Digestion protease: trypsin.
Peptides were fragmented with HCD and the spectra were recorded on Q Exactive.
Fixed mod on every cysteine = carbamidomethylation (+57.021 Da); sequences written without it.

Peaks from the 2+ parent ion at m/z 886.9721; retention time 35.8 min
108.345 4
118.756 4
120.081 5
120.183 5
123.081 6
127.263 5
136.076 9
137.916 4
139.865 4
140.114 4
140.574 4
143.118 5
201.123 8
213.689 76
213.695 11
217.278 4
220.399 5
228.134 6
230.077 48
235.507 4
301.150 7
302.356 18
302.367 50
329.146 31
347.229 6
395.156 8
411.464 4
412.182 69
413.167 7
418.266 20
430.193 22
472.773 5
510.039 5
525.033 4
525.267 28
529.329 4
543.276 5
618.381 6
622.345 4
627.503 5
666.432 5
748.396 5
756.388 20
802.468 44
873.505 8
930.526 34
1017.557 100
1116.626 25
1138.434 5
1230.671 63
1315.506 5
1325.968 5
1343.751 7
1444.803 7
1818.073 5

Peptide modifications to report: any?
No modification to report.

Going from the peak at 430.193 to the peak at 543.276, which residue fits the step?
The gap comes to 113.083. The residue that fits is leucine or isoleucine (L/I), residue mass 113.084.

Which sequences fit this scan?
DNVTINVSGAPSSLASLK
Match probability: 99%

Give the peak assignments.
1017.56: y(11)
412.18: b(4)-H2O
1230.67: y(13)
230.08: b(2)
802.47: y(8)
930.53: y(10)
329.15: b(3)
525.27: b(5)-H2O
1116.63: y(12)
430.19: b(4)
756.39: b(7)
418.27: y(4)
873.51: y(9)
201.12: internal-VT
301.15: a(3)
1444.80: y(15)
413.17: b(4)-NH3
1343.75: y(14)
618.38: y(6)
228.13: internal-IN
347.23: y(3)
543.28: b(5)

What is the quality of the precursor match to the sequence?
The calculated m/z is 886.9731, so the error is -1.1 ppm.

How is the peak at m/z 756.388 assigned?
For m/z 756.388, the assignment is b(7): the first 7 residues (DNVTINV), charge 1+.